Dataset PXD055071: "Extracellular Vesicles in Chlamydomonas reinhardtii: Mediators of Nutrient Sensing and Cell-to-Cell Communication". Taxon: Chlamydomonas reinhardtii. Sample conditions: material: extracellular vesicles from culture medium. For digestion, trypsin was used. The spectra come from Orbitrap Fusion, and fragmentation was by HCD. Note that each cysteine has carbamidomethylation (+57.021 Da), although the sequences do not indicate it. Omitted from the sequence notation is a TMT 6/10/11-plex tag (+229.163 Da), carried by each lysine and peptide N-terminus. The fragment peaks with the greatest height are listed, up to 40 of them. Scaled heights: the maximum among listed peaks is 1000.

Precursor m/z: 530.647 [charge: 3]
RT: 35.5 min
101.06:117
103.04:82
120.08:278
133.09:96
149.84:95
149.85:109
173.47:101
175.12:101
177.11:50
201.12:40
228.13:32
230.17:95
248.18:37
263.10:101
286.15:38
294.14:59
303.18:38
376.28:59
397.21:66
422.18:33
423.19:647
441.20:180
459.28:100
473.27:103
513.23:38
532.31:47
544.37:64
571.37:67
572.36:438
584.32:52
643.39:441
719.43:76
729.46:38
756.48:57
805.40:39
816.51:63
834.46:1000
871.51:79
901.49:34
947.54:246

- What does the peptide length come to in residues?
  13 residues.

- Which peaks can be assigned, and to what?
  * 175.12 = y1
* 303.18 = y2
* 643.39 = y6
* 756.48 = y7
* 871.51 = y8
* 459.28 = b3
* 572.36 = b4
* 719.43 = b5
* 834.46 = b6
* 947.54 = b7
* 286.15 = y2-NH3
* 228.13 = int IGG
* 263.10 = int FD
* 120.08 = imm(F)
* 230.17 = intact tag

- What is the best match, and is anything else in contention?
  ATGLFDIIGGLQR
Confidence: 99%
Not ruled out: n/a